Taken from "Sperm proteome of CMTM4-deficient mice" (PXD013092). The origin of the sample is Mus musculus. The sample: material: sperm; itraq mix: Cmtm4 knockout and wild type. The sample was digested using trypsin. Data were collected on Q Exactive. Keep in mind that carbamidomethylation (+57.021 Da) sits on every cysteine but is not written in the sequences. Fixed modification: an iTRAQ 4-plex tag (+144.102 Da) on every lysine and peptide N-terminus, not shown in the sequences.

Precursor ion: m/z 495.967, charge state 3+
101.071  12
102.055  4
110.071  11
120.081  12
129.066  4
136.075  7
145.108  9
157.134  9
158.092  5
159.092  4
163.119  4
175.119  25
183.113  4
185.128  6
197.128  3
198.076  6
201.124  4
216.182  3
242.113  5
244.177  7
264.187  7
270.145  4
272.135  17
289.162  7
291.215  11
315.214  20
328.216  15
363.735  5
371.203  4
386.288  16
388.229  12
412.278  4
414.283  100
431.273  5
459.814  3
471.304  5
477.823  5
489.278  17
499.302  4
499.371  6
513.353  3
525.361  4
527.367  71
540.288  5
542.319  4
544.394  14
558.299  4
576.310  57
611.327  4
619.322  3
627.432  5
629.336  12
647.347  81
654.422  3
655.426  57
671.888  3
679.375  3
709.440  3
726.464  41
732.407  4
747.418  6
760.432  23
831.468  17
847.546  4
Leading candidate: VAVLQALASTVNR, 99%
Modified residues: only the fixed ones | Elemental formula: C62[13C]3H116N19[15N]O19 | Calculated monoisotopic mass: 1484.8797 Da | Backbone bonds with an ion: 12 of 12 | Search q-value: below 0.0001 | Protein match: Small ribosomal subunit protein mS39 (Ptcd3, Q14C51) | Protein positions: 69-81 | Species: Mus musculus | Residues the ladder does not order: none
Peak labels:
175.119	y1
289.162	y2
388.229	y3
489.278	y4
576.310	y5
647.347	y6
760.432	y7
831.468	y8
244.177	b1
315.214	b2
414.283	b3
527.367	b4
655.426	b5
726.464	b6
158.092	y1-NH3
272.135	y2-NH3
371.203	y3-NH3
558.299	y5-H2O
629.336	y6-H2O
709.440	b6-NH3
216.182	a1
386.288	a3
499.371	a4
627.432	a5
157.134	internal AL-CO
183.113	internal TV-H2O
185.128	internal AL
201.124	internal TV
101.071	Q immonium
145.108	whole tag